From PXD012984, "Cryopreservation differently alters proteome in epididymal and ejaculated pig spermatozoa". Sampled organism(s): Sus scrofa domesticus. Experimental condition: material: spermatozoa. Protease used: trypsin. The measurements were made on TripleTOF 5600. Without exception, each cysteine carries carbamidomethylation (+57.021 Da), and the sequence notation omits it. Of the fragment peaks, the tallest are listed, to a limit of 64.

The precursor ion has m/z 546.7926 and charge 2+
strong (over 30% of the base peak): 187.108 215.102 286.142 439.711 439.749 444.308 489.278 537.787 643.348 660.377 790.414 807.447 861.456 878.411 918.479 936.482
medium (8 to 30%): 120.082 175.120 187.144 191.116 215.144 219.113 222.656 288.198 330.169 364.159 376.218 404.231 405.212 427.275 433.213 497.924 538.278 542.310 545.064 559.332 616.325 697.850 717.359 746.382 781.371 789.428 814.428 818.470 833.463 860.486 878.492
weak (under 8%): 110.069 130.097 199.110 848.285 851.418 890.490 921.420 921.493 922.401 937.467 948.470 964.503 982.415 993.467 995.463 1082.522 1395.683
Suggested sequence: DVAFTDLRR
ID confidence: 99%
Molecular formula: C47H77N15O15 | Mass error: -1.6 ppm | Explained intensity: 63% | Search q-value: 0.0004 | Organism: Sus scrofa
Fragment annotation:
| m/z | ion |
|---|---|
| 175.120 | y1+ |
| 444.308 | y3+ |
| 559.332 | y4+ |
| 660.377 | y5+ |
| 807.447 | y6+ |
| 404.231 | y6++ |
| 878.492 | y7+ |
| 439.749 | y7++ |
| 489.278 | y8++ |
| 215.102 | b2+ |
| 286.142 | b3+ |
| 433.213 | b4+ |
| 918.479 | b8+ |
| 427.275 | y3-NH3+ |
| 542.310 | y4-NH3+ |
| 643.348 | y5-NH3+ |
| 789.428 | y6-H2O+ |
| 790.414 | y6-NH3+ |
| 860.486 | y7-H2O+ |
| 861.456 | y7-NH3+ |
| 187.108 | a2+ |
| 537.787 | p-H2O++ |
| 538.278 | p-NH3++ |
| 219.113 | internal-AF |
| 330.169 | internal-TDL |
| 120.082 | imm. F |